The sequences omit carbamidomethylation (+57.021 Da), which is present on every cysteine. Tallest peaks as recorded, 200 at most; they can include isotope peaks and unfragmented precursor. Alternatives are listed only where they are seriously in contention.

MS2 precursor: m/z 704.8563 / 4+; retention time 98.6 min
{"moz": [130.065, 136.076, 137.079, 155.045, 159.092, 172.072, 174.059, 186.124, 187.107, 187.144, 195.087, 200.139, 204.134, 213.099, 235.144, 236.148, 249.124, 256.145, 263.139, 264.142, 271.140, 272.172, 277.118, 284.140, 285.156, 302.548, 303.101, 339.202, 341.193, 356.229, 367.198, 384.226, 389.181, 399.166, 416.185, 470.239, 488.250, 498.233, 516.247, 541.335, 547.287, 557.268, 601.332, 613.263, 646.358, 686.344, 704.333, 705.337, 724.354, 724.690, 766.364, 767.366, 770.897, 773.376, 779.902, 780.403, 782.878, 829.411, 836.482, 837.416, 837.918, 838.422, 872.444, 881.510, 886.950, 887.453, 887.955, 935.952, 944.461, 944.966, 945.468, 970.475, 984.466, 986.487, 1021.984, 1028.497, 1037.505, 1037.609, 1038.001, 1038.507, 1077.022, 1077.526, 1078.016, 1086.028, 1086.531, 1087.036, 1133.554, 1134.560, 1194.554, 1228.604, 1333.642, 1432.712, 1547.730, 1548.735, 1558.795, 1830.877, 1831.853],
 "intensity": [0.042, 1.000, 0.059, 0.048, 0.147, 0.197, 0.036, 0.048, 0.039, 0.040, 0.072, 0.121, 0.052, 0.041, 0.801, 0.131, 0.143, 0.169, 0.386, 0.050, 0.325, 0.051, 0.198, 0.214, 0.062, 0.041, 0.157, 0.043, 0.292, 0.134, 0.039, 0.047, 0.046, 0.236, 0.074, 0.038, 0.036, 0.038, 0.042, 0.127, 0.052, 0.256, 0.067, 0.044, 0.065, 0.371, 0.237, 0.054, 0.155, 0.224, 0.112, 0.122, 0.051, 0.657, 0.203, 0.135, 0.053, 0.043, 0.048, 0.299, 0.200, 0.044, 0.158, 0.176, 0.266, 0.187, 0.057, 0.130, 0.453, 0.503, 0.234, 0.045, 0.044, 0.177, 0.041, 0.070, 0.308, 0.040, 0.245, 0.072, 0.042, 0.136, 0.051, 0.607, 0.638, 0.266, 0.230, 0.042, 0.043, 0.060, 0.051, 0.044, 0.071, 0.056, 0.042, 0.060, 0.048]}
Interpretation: VYVGNLPWDVDNTRLEQIFSEHGK
Est. probability: 90%
Elemental formula: C127H190N34O39
Mass error: +1.1 ppm
Bonds covered: 11 of 23
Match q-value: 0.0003
Protein: RRM domain-containing protein (KK1_031795, A0A151RVR3)
Species: Cajanus cajan
Measured neutral mass: 2815.396 Da
Order taken from the database: V1-Y2, V3-L6, N12-F19, G23-K24
Fragment ions: 136.076 Y immonium, 137.079 Y immonium iso1, 159.092 W immonium, 172.072 int GN, 186.124 y2-H2O, 187.107 y2-NH3, 195.087 int HG, 204.134 y2, 235.144 a2, 236.148 a2 iso1, 256.145 int PW-CO, 263.139 b2, 264.142 b2 iso1, 271.140 int VGN, 284.140 int PW, 285.156 int GNL, 341.193 y3, 384.226 int VGNL, 399.166 int PWD, 470.239 y4, 498.233 int PWDV, 516.247 b5-NH3, 557.268 y5, 613.263 int PWDVD, 646.358 b6, 724.354 y18+++, 724.690 y18+++ iso1, 770.897 y13-H2O++, 779.902 y13++, 780.403 y13++ iso1, 837.416 y14++, 837.918 y14++ iso1, 838.422 y14++ iso2, 886.950 y15++, 887.453 y15++ iso1, 887.955 y15++ iso2, 935.952 y16-NH3++, 944.461 y16++, 944.966 y16++ iso1, 945.468 y16++ iso2, 1028.497 y17-H2O++, 1037.505 y17++, 1038.001 y17++ iso1, 1038.507 y17++ iso2, 1077.022 y18-H2O++, 1077.526 y18-NH3++, 1086.028 y18++, 1086.531 y18++ iso1, 1087.036 y18++ iso2, 1558.795 y13
Probable co-eluting peptide: FEFNVSPWMPR (2+), giving 272.172 y2, 277.118 b2, 686.344 y5, 773.376 y6, 872.444 y7, 986.487 y8, 1133.554 y9

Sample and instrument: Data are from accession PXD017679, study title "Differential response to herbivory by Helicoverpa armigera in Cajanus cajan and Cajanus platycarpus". The origin of the sample is Cajanus cajan. The sample: material: leaf. Enzymatic digestion was performed using trypsin. The spectra were recorded on Q Exactive HF.